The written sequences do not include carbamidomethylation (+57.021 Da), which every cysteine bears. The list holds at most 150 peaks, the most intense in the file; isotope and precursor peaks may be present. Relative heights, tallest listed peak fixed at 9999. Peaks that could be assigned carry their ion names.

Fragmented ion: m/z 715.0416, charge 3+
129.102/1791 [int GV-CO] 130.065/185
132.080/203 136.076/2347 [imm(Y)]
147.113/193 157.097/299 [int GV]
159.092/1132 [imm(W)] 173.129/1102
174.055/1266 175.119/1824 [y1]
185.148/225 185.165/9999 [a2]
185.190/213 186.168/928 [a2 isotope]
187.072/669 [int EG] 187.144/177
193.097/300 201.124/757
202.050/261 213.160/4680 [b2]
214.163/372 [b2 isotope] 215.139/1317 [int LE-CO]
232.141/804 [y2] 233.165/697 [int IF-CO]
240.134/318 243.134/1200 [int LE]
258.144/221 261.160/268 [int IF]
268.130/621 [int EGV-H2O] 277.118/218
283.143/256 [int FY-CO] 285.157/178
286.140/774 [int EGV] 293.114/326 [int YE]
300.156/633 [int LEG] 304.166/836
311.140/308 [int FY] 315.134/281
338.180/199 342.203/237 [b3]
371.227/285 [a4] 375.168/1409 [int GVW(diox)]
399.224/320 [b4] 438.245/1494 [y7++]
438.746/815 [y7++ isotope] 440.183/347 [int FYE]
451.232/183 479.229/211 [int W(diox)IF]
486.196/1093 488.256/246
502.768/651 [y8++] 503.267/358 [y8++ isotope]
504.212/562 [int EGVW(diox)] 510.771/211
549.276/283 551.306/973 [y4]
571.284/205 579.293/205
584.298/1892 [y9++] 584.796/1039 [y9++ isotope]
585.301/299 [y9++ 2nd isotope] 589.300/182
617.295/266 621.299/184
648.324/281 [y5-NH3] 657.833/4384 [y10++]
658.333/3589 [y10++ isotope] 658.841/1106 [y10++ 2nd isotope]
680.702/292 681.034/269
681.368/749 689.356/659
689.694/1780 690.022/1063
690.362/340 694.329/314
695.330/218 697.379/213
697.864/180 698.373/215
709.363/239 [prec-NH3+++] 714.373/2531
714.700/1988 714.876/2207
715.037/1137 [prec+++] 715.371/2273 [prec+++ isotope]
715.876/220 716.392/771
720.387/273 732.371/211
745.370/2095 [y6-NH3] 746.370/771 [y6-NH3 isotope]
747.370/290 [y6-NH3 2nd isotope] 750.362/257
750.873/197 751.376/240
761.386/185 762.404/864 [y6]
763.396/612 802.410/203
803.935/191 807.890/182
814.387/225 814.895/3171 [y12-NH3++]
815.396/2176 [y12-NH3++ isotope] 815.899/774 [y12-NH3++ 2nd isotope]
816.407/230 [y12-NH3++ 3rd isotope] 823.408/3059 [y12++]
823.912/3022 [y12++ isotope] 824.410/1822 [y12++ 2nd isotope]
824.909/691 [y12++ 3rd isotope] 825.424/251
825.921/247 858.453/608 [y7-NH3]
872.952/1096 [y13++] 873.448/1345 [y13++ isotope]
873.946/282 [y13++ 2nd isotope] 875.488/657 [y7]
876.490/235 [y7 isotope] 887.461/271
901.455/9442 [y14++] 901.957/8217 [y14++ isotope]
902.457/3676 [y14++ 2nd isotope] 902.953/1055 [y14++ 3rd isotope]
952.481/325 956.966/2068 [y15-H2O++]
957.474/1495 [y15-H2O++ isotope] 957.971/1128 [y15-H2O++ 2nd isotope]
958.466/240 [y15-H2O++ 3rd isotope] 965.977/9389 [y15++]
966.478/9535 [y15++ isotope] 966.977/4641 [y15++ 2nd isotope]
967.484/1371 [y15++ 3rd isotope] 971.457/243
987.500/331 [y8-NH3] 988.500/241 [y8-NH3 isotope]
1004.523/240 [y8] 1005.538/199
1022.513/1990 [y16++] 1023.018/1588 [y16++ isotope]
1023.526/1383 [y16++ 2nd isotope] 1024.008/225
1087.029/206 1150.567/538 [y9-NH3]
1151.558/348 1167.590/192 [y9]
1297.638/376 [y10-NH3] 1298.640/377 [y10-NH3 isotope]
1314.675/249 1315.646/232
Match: VLEGVW(diox)IFYELPNYRGR
ID confidence: 0.90
PTMs: dioxidation on W6 | Molecular formula: C101H147N25O27 | Precursor mass error: +6.1 ppm | Backbone bonds with an ion: 13 of 16 | Protein: Gamma-crystallin S (CRYGS, P22914) | Measured neutral mass: 2142.103 Da

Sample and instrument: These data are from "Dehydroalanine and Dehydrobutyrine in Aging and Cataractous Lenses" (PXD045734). The specimen is from Homo sapiens. The study quantifies dehydroalanine and dehydrobutyrine modifications on human lens proteins as a function of donor age and age-related nuclear cataract. Lenses from donors of different age groups, with or without cataract, were dissected into regions and fractionated by solubility before label-free proteomics. Sample conditions: material: lens fiber cells; extract: urea-soluble fraction; lens region: inner nucleus. The protease here was trypsin. Instrument used: Q Exactive. Fragmentation used: HCD.